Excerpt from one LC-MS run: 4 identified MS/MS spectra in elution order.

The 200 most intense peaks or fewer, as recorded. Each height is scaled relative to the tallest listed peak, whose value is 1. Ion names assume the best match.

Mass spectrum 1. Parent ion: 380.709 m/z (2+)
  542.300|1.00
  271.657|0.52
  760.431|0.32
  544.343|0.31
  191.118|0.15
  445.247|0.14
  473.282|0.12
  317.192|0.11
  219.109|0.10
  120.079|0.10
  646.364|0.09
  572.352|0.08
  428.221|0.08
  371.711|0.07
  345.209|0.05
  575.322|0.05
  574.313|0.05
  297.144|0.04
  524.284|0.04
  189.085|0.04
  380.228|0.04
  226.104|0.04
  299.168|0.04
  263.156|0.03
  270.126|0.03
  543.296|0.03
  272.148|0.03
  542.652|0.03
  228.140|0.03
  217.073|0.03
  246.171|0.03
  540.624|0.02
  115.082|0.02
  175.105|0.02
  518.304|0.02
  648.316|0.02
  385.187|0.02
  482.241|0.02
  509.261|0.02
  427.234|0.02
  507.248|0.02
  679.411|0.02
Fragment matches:
317.192 y3
445.247 y4
542.300 y5
271.657 y5^2+
219.109 b2
428.221 y4-17
191.118 a2
120.079 imm(F)
Call: AFPQAAR [85%]
Mods: none; Molecular formula: C34H53N11O9; Taxon: Mus musculus; Order not shown by the fragments: A1-F2, A5-R7

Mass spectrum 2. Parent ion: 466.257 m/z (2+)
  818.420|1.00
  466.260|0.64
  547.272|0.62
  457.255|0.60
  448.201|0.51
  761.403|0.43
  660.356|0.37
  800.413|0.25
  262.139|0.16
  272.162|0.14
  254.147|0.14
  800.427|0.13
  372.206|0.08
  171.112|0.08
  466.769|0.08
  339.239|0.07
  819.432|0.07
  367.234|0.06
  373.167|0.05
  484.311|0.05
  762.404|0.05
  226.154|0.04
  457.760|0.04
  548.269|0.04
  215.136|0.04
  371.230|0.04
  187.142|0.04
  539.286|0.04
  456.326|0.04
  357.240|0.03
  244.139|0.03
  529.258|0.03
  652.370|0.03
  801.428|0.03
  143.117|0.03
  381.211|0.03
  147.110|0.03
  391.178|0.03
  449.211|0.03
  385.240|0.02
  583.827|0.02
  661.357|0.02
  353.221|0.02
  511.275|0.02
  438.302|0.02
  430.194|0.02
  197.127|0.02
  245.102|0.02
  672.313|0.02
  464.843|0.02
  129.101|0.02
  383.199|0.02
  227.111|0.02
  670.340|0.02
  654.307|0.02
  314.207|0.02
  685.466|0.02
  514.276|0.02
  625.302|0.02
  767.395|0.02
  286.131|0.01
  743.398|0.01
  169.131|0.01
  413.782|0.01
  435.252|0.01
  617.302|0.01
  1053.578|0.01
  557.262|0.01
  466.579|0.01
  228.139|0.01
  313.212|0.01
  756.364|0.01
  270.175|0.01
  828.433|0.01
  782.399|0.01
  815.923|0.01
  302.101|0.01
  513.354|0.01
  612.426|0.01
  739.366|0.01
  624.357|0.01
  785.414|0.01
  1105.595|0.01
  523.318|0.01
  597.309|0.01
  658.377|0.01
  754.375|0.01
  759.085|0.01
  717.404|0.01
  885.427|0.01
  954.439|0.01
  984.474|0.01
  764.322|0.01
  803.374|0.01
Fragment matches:
147.110 y1
262.139 y2
391.178 y3
448.201 y4
547.272 y5
660.356 y6
761.403 y7
381.211 y7^2+
818.420 y8
171.112 b2
272.162 b3
385.240 b4
484.311 b5
785.414 b8
129.101 y1-18
373.167 y3-18
430.194 y4-18
529.258 y5-18
743.398 y7-18
372.206 y7-18^2+
800.413 y8-18
254.147 b3-18
367.234 b4-18
523.318 b6-18
652.370 b7-18
767.395 b8-18
143.117 a2
457.255 parent-18^2+
466.260 parent^2+
187.142 TL-28 internal
197.127 TL-18 internal
215.136 TL internal
314.207 TLV internal
371.230 GTLV internal
457.760 parent-18^2+ 13C
661.357 y6 13C
762.404 y7 13C
Call: IGTLVGEDK [99%]
Mods: none; Molecular formula: C40H70N10O15; Taxon: Mus musculus; Order not shown by the fragments: none

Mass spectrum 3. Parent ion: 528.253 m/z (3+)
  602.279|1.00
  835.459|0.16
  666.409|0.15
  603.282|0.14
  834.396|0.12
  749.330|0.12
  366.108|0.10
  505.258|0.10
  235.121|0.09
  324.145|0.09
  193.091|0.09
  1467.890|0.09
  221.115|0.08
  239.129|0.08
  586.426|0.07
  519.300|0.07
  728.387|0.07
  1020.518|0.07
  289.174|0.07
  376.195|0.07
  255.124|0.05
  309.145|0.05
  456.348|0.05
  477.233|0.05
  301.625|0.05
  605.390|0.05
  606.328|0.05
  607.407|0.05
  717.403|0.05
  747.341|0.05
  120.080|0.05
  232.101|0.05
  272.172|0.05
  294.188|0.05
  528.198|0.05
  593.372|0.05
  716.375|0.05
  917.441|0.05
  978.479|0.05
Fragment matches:
376.195 y3
602.279 y5
978.479 y8
834.396 b7
120.080 imm(F)
603.282 y5 13C
Call: SPHWPQTFPENSR [90%]
Mods: none; Molecular formula: C71H99N21O21; Taxon: Mus musculus; Order not shown by the fragments: S1-P5, Q6-T7, P9-E10, N11-R13

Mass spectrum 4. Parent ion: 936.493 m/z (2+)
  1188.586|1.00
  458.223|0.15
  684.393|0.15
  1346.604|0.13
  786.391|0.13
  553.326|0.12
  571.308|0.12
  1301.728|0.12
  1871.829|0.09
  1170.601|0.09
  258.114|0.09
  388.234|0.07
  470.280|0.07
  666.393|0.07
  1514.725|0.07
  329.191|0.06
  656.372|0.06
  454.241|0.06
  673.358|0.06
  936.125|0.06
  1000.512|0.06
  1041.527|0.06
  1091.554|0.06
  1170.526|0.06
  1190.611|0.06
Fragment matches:
786.391 y7
1188.586 y11
458.223 b4
571.308 b5
684.393 b6
Call: TVQELLPASFGPEDLQK [90%]
Mods: none; Molecular formula: C84H134N20O28; Taxon: Mus musculus; Order not shown by the fragments: T1-E4, P7-F10, G11-K17

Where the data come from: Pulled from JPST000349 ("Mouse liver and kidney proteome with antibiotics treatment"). Origin (species): Mus musculus. Liver and kidney membrane fractions (crude and plasma membrane), digested and analysed on a TripleTOF 5600 in information-dependent acquisition mode. The peptides result from digestion with trypsin. MS/MS acquired on TripleTOF 5600.